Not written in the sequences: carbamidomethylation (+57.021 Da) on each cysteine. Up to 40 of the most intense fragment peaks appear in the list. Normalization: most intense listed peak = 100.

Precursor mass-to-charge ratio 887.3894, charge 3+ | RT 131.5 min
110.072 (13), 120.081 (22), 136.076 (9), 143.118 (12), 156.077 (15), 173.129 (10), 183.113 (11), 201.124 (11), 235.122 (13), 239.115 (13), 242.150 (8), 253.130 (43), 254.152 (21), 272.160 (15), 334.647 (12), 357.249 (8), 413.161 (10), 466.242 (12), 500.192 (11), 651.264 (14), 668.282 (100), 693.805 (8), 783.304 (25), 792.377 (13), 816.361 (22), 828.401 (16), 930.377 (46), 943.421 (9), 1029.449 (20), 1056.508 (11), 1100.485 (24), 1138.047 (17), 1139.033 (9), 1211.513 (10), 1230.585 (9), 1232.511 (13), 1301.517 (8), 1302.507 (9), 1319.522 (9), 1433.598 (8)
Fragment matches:
| m/z | ion |
|---|---|
| 156.08 | y1 |
| 253.13 | y2 |
| 413.16 | y3 |
| 500.19 | y4 |
| 668.28 | y6 |
| 334.65 | y6++ |
| 783.30 | y7 |
| 930.38 | y8 |
| 1029.45 | y9 |
| 1100.49 | y10 |
| 239.12 | b2 |
| 466.24 | b4 |
| 828.40 | b7 |
| 943.42 | b8 |
| 1232.51 | b10 |
| 1319.52 | b11 |
| 816.36 | b14++ |
| 235.12 | y2-H2O |
| 1301.52 | b11-H2O |
| 1302.51 | b11-NH3 |
| 651.26 | b11-H2O++ |
| 173.13 | int LS-CO |
| 183.11 | int LS-H2O |
| 201.12 | int LS |
| 242.15 | int LQ |
| 110.07 | imm. H |
| 120.08 | imm. F |
ID: THNLSFQDCESLQAVFDPASCPH [secure]
PTMs: only the fixed ones | Molecular formula: C113H166N32O39S2 | Monoisotopic mass: 2659.1431 Da | Precursor mass error: +1.2 ppm | Intensity explained: 77% | Bond coverage: 15 of 22 | From protein: Cell cycle checkpoint control protein RAD9A (RAD9A, Q99638) | Protein's organism: Homo sapiens | Precursor neutral mass: 2659.146 Da

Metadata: Sample origin: Homo sapiens. Experimental condition: material: formalin-fixed paraffin-embedded tumor tissue; clinical group: diffuse large B-cell lymphoma; mixed: patient tumor and super-SILAC cell line standard; extract: tryptic peptides, strong anion exchange fractionation. Fragmentation technique: HCD.